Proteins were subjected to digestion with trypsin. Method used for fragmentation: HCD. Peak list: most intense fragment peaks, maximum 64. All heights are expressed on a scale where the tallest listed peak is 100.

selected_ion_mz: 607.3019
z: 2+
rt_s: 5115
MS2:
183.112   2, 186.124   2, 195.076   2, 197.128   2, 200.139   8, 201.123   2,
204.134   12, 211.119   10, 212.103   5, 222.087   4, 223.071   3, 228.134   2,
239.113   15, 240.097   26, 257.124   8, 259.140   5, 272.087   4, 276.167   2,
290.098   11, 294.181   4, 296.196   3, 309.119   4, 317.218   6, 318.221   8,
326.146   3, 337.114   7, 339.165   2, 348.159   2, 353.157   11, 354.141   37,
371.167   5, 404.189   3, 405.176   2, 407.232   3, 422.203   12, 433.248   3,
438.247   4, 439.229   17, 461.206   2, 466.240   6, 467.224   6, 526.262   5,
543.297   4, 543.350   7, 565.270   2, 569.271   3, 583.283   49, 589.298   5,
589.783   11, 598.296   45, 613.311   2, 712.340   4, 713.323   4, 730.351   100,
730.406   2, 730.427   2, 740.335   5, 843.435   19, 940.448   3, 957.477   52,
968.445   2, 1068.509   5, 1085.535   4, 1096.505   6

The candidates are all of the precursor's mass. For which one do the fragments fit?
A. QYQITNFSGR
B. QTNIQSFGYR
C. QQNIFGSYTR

Answer: C

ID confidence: near certain
Interpreted peaks:
730.351: y6
957.477: y8
583.283: y5
598.296: prec-H2O 2+
354.141: b3-NH3
240.097: b2-NH3
843.435: y7
439.229: y3
239.113: b2-H2O
422.203: y3-NH3
353.157: b3-H2O
200.139: internal-NI-CO
257.124: b2
466.240: b4-H2O
467.224: b4-NH3
526.262: y4
259.140: y2-NH3
1068.509: y9-NH3
371.167: b3
713.323: y6-NH3
1085.535: y9
712.340: y6-H2O
940.448: y8-NH3
613.311: b5-H2O
565.270: y5-H2O
228.134: internal-NI
276.167: y2